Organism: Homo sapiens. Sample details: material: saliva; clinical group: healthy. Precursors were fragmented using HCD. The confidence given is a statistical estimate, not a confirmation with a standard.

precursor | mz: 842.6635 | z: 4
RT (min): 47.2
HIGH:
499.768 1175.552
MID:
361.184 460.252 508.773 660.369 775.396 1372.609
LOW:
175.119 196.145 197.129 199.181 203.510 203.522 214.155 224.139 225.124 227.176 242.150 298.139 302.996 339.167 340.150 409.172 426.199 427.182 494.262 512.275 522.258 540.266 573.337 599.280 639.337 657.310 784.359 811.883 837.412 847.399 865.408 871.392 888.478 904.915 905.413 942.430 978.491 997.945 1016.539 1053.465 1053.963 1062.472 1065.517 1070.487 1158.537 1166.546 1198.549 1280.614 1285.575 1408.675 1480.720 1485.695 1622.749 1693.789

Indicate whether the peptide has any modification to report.
No, none to report.

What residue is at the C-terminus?
Arginine [R].

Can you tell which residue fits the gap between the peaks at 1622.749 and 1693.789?
The residue matching the gap of 71.040 is alanine (A), residue mass 71.037.

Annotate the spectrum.
175.119  y1
599.280  y5
784.359  y7
811.883  y15^2
847.399  y16^2
871.392  y8
904.915  y17^2
905.413  y17^2 M+1
942.430  y9
997.945  y19^2
1053.465  y10-NH3
1053.963  y20-NH3^2
1062.472  y20^2
1070.487  y10
1166.546  y22-H2O^2
1175.552  y22^2
1198.549  y11
1285.575  y12
1372.609  y13
1485.695  y14
1622.749  y15
1693.789  y16

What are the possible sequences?
QEIATYRRLLEGEDAHLSSQQASGQSYSSR [90%]; QIEATYRRLLEGEDAHLSSQQASGQSYSSR [5%]
The peaks leave doubt about the order of one residue pair.

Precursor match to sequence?
m/z calculated: 842.6620. Resulting error: +1.8 ppm.

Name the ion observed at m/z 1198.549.
m/z 1198.549 represents y11, namely the last 11 residues (QQASGQSYSSR), charge 1+.

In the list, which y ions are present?
y1, y5, y7, y8, y9, y10, y11, y12, y13, y14, y15, y16, y17, y19, y20 and y22.